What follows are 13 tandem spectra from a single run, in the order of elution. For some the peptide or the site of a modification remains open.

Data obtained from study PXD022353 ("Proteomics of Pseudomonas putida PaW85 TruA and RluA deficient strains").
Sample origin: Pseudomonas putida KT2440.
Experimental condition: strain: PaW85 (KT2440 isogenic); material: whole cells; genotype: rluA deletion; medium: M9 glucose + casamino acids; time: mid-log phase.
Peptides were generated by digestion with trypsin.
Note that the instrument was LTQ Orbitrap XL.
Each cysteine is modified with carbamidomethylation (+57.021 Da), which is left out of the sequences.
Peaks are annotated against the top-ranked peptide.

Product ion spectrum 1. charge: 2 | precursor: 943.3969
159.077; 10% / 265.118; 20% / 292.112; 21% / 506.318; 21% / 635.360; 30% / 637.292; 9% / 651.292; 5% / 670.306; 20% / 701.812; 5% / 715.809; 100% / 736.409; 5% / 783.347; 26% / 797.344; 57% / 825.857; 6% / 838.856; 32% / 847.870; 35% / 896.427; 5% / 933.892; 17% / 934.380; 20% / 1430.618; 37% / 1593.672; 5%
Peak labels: int TG = 159.077; int YT = 265.118; y3 = 292.112; b4 = 506.318; b5 = 635.360; b11^2+ = 651.292; b12^2+ = 715.809; b6 = 736.409; b13^2+ = 797.344; b14-H2O^2+ = 838.856; b14^2+ = 847.870; b7 = 896.427; prec-H2O^2+ = 933.892; prec-NH3^2+ = 934.380; b12 = 1430.618; b13 = 1593.672
Proposed sequence: VRIHETCTSGCEYTGD as its M+1 isotope
Estimated confidence: 0.99
Runners-up: -

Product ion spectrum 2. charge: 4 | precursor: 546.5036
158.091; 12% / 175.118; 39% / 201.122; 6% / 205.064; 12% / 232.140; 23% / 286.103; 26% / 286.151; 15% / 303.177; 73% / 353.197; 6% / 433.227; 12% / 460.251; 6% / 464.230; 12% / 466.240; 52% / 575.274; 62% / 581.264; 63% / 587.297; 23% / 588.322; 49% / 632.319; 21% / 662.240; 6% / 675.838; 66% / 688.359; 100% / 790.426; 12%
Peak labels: y1-NH3 = 158.091; y1 = 175.118; y2 = 232.140; y3-NH3 = 286.151; y3 = 303.177; y4 = 466.240; y5 = 581.264; b6 = 588.322
Proposed sequence: GRFVGAYNDKDSYQDYAGR as its M+1 isotope
Estimated confidence: 0.90
Runners-up: -

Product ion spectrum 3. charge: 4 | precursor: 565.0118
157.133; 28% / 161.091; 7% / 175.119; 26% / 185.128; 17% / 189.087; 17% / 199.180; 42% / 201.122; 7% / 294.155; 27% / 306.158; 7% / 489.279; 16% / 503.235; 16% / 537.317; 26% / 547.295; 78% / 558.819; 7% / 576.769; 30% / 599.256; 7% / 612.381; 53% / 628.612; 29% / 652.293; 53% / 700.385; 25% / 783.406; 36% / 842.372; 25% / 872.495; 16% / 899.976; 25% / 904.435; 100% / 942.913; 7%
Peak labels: a2 = 161.091; y1 = 175.119; b2 = 189.087; y2 = 306.158; y9^2+ = 599.256; y16^3+ = 628.612; y17^3+ = 652.293; y14^2+ = 842.372
Proposed sequence: STLAAEGSDKVVDECMKEMR as its M+1 isotope
Estimated confidence: 0.80
Runners-up: STLAAEGSDKTVDQCMKEMR (confidence 0.10)
Different peptides fit this precursor.

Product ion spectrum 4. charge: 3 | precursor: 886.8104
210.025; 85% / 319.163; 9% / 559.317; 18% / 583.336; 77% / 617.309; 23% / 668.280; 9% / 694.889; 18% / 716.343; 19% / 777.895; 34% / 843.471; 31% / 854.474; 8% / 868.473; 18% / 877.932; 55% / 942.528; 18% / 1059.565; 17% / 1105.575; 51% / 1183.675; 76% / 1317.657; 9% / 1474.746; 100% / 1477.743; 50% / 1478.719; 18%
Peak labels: -
Proposed sequence: not identified

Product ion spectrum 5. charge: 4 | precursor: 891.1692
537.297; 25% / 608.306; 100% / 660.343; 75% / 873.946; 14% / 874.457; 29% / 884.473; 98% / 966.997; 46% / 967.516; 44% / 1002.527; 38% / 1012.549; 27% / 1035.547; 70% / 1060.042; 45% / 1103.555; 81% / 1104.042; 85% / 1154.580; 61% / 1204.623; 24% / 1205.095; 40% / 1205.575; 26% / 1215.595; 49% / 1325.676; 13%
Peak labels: y5 = 537.297; y16^2+ = 873.946; y18^2+ = 966.997; y19^2+ = 1002.527; y10 = 1035.547; y20^2+ = 1060.042; y21^2+ = 1103.555; y23^2+ = 1204.623
Proposed sequence: ESTYSSGGAGGAGATTSDASVTRDPEIGDINVGVAYK as its M+1 isotope
Estimated confidence: 0.60
Runners-up: another sequence or form (confidence 0.40)

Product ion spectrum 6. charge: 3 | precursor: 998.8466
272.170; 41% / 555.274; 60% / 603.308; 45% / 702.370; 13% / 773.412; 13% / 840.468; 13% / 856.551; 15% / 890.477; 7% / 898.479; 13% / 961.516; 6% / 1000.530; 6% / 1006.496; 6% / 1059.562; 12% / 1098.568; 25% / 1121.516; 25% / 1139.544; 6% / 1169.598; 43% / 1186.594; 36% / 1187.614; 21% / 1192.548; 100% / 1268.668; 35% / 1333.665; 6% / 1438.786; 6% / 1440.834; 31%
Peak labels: y6 = 603.308; y7 = 702.370; y8 = 773.412; y10 = 1000.530; b9 = 1059.562; y12 = 1186.594; y13 = 1333.665
Proposed sequence: TPLKQCFAITGSINQFGEVQAVGGVNEK as its M+2 isotope
Estimated confidence: 0.85
Runners-up: another sequence or form (confidence 0.15)

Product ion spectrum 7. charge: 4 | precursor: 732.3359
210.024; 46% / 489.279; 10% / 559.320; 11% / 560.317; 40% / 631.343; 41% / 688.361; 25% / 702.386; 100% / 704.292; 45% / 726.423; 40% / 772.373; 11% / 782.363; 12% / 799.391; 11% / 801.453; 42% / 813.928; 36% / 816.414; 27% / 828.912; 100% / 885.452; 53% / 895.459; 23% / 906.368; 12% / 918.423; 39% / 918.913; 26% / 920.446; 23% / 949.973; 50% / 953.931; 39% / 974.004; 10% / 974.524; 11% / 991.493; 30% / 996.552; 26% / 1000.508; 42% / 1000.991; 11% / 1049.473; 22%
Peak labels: b7 = 704.292; y14^2+ = 782.363; b9 = 906.368; y17^2+ = 918.423; y8 = 920.446; y18^2+ = 953.931; y9 = 1049.473
Proposed sequence: QGADFGQMAIANSASENALEGGEMGWRK as its M+1 isotope
Estimated confidence: 0.90
Runners-up: -

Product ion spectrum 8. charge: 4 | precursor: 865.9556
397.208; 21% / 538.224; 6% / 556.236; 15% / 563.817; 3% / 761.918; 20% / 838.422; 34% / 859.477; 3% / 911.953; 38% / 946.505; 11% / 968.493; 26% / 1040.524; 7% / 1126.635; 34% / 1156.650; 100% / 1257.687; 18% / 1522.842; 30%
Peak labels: int PGLE = 397.208; y10^2+ = 563.817; y14^2+ = 761.918; y26^3+ = 946.505; b10 = 1040.524; y10 = 1126.635; y14 = 1522.842
Proposed sequence: HLGTVGGRFDPQGPAGEFIPGLEPLEGEIVIEK as its M+2 isotope
Estimated confidence: 0.60
Runners-up: another sequence or form (confidence 0.40)

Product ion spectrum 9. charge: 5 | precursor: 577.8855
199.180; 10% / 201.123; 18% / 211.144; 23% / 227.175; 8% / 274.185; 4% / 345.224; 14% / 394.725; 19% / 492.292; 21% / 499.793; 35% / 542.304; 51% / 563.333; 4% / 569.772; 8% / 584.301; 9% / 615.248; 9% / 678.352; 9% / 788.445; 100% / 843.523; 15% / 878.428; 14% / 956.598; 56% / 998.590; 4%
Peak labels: y2 = 274.185; y3 = 345.224; y4 = 492.292; y5 = 563.333; b11^2+ = 584.301; y6 = 678.352; y8 = 878.428
Proposed sequence: AKGHVPFLDMAYQGFGDGIAEDAFAVR as its M+3 isotope
Estimated confidence: 0.85
Runners-up: another sequence or form (confidence 0.15)

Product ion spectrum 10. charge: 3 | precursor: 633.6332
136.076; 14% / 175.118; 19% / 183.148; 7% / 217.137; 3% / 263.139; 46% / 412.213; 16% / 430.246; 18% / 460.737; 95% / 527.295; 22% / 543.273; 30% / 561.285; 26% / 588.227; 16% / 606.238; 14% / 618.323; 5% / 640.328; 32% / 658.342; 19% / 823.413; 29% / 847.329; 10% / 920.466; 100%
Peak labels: y2 = 263.139; y7^2+ = 412.213; int PGFK = 430.246; y8^2+ = 460.737; int PPGFK = 527.295; int PGFKM = 561.285; b7-H2O = 588.227; b7 = 606.238; int PPGFKM = 658.342; y7 = 823.413; b9-H2O = 847.329; y8 = 920.466
Proposed sequence: MGGMTAGMQLPPGFKMPF as its M+1 isotope
Estimated confidence: 0.60
Runners-up: another sequence or form (confidence 0.40)

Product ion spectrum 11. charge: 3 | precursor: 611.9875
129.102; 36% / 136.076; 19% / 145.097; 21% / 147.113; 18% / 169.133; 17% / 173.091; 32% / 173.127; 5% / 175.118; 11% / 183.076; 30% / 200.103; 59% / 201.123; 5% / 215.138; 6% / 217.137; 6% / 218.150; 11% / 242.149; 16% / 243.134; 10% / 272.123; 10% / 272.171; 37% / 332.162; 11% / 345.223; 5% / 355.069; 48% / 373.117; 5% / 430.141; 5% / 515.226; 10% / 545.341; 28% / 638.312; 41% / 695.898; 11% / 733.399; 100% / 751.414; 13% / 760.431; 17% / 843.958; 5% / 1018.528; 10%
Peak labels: y1 = 175.118; a2 = 217.137; b3 = 332.162; y3 = 345.223; int PCD = 373.117; int PCDG = 430.141; y5 = 545.341; y12^2+ = 638.312; y7 = 733.399; y10 = 1018.528
Proposed sequence: LMSLIPCDGIGMSLLGR as its M+1 isotope
Estimated confidence: 0.90
Runners-up: -

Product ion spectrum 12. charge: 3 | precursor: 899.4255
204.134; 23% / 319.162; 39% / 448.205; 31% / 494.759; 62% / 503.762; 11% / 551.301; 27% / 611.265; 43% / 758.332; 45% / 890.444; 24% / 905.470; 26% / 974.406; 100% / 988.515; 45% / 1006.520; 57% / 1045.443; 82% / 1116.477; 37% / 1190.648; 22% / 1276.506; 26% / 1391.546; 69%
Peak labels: y2 = 204.134; y3 = 319.162; y4 = 448.205; b10-H2O^2+ = 494.759; b10^2+ = 503.762; b11-H2O^2+ = 551.301; y5 = 611.265; y6 = 758.332; b9 = 905.470; y8 = 974.406; b10-H2O = 988.515; b10 = 1006.520; y9 = 1045.443; y10 = 1116.477; b12 = 1190.648; y11 = 1276.506; y12 = 1391.546
Proposed sequence: AGYKLGTDVTLALDCAASEFYEDGK as its M+2 isotope
Estimated confidence: 0.99
Runners-up: -

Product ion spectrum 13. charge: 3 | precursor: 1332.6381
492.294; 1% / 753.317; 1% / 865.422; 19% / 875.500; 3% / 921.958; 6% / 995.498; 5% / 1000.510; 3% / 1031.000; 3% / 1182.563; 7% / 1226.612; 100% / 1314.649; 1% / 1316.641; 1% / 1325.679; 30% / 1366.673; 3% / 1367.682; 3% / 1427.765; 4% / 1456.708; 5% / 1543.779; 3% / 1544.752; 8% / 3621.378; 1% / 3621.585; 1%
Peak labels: y4 = 492.294; b8-NH3 = 753.317; y8 = 1000.510; b12 = 1182.563; y10 = 1226.612; y11 = 1325.679; b14 = 1366.673; b14 13C = 1367.682; y12 = 1456.708; y13 = 1543.779
Proposed sequence: EVNGGQGQVVDVALYEAIFAMMESMVPEFDVFGFIR as its M+1 isotope
Estimated confidence: 0.60
Runners-up: another sequence or form (confidence 0.40)